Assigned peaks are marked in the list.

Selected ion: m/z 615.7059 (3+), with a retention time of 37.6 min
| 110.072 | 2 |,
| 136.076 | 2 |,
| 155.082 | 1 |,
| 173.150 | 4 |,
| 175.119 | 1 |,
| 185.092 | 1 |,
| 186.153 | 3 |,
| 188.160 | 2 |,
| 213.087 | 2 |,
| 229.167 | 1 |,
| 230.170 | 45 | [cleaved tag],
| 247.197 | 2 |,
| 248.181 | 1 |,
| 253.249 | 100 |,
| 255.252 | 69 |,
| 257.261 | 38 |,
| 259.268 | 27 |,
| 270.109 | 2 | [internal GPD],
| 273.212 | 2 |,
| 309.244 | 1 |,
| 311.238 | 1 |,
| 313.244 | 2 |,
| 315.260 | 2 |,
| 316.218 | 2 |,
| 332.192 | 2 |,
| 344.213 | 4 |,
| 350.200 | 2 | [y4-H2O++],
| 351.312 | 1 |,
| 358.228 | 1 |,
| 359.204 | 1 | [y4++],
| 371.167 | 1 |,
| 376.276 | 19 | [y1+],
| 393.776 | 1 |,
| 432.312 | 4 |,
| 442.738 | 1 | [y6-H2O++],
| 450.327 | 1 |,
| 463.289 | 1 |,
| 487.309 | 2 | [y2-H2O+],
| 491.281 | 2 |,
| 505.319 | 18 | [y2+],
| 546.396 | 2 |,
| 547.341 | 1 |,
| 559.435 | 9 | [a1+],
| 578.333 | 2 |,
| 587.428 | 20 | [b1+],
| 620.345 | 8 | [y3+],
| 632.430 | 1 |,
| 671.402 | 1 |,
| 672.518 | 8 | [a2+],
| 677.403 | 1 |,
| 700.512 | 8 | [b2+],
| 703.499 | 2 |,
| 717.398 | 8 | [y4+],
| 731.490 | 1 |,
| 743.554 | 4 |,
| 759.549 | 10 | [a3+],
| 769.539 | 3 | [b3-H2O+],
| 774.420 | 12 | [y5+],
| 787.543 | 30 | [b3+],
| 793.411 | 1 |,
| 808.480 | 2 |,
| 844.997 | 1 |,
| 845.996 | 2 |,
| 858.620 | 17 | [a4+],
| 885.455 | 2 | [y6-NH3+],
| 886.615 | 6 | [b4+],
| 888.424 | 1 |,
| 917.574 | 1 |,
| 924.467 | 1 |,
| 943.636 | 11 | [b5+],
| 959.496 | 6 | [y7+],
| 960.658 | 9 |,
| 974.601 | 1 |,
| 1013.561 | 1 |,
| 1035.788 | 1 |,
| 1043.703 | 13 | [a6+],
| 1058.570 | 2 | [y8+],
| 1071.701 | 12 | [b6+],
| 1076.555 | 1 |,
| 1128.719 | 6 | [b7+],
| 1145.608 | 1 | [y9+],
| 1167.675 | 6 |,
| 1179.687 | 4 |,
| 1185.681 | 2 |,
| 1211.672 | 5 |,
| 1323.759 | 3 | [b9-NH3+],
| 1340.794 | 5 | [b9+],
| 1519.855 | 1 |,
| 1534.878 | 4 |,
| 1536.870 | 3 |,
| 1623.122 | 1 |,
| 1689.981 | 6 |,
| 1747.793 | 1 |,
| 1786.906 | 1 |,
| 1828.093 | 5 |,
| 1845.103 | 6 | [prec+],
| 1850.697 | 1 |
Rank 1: [TMT6plex]-K[TMT6plex]ISVGQGPDEK[TMT6plex]
Conf.: 0.99
Lower-ranked matches: none close
Mods: a TMT 6/10/11-plex tag on the N-terminus, a TMT 6/10/11-plex tag on K1 and a TMT 6/10/11-plex tag on K11
Mass error: -0.9 ppm
Matched intensity: 45%
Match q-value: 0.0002
Observed mass: 1844.096 Da
Residues the ladder does not order: none

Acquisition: The sample was taken from Lathyrus oleraceus subsp. oleraceus. The sample: material: seed protein isolate. enzyme=trypsin. Acquired on Q Exactive.